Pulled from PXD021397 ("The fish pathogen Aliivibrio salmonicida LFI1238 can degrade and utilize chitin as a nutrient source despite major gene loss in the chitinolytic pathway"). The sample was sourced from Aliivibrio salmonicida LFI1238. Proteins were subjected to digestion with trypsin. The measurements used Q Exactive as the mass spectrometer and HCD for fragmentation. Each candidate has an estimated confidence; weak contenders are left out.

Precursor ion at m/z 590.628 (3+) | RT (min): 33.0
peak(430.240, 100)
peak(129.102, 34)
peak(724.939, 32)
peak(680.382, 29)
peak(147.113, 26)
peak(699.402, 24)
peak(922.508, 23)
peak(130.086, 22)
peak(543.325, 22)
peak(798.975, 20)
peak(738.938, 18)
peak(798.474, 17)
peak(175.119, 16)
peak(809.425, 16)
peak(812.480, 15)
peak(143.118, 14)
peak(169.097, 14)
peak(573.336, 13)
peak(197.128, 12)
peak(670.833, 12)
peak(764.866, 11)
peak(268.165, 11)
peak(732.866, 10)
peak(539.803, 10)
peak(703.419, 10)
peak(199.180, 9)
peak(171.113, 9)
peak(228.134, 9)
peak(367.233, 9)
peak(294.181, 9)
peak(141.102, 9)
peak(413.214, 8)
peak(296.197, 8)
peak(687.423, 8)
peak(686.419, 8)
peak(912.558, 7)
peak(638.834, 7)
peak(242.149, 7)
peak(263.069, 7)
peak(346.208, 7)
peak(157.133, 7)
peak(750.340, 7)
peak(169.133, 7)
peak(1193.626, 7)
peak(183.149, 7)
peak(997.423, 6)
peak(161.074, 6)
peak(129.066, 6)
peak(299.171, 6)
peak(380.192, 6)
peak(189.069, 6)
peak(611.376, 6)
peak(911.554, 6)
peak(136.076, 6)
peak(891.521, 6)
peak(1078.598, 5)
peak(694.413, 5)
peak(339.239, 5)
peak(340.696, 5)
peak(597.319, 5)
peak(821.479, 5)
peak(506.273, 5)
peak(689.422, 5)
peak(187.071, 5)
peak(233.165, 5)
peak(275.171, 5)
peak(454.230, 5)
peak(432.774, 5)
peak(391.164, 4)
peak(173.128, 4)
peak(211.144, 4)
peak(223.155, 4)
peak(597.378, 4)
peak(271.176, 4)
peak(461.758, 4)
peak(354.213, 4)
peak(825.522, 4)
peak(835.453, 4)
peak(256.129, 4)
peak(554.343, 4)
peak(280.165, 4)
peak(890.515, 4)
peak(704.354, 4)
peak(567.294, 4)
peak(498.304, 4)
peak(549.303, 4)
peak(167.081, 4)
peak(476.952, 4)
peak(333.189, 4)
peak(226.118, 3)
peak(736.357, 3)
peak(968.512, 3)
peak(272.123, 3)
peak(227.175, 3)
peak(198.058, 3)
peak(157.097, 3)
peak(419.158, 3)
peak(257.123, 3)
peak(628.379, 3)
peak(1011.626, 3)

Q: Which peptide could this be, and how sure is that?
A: AGLGMM[Oxidation]DGVLEHIPSAR [0.95]

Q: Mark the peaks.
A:
mz,ion
430.240,y4
680.382,y6
922.508,y8
543.325,y5
175.119,y1
809.425,y7
764.866,y14++
732.866,y14-CH4SO++
539.803,y10++
228.134,int GLG
413.214,y4-NH3
242.149,b3
1193.626,y11
129.066,b2
299.171,b4
380.192,int LEH
1078.598,y10
340.696,y6++
597.319,y11++
271.176,a4
461.758,y8++
256.129,int PSA
704.354,y13-CH4SO++
333.189,y3
736.357,y13++
272.123,int DGV
419.158,int M[Oxidation]DGV
Likely also present: GVKLEGQGAQILGAVAGAK (3+, m/z 589.68): y1 147.113, b2 157.097, y3 275.171, y4 346.208, y7 573.336, y8 686.419, b10 968.512